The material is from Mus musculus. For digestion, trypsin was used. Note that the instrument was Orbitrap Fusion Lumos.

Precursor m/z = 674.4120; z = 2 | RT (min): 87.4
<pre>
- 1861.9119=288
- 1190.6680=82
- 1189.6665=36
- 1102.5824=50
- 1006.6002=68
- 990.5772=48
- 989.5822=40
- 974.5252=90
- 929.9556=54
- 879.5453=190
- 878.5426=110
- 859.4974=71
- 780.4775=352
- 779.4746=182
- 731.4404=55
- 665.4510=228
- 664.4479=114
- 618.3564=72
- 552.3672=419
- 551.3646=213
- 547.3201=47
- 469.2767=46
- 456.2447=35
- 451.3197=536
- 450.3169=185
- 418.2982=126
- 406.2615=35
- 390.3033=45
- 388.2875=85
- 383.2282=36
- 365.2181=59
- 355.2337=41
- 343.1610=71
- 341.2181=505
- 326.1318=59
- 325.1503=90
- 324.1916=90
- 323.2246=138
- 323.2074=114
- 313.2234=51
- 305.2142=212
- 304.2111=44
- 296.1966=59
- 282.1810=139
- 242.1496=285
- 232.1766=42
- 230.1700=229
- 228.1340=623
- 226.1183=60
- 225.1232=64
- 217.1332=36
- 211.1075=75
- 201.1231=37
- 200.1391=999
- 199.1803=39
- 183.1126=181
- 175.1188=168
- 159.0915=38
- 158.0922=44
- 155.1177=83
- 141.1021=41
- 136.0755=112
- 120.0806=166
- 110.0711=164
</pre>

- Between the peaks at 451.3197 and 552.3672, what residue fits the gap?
  The gap is 101.0475, which matches threonine (T), residue mass 101.0477.

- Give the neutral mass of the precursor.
  Applying (m/z − 1.00728) × 2 yields 1346.809 Da.

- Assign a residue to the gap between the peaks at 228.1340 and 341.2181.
  Observed difference: 113.0841. Matching residue: leucine or isoleucine (L/I). Residue mass: 113.0841.

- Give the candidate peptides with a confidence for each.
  {"NLLQVDLTK(+304.21)": "secure"}

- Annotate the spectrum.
  - 200.1391: a(2)
- 211.1075: b(2)-NH3
- 228.1340: b(2)
- 242.1496: internal-LQ
- 305.2142: whole tag
- 313.2234: a(3)
- 323.2074: b(3)-H2O
- 324.1916: b(3)-NH3
- 341.2181: b(3)
- 343.1610: internal-QVD
- 355.2337: internal-LLQ
- 451.3197: y(1)
- 456.2447: internal-LQVD
- 469.2767: b(4)
- 552.3672: y(2)
- 665.4510: y(3)
- 780.4775: y(4)
- 879.5453: y(5)
- 990.5772: y(6)-NH3

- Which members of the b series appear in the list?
  b2, b3 and b4.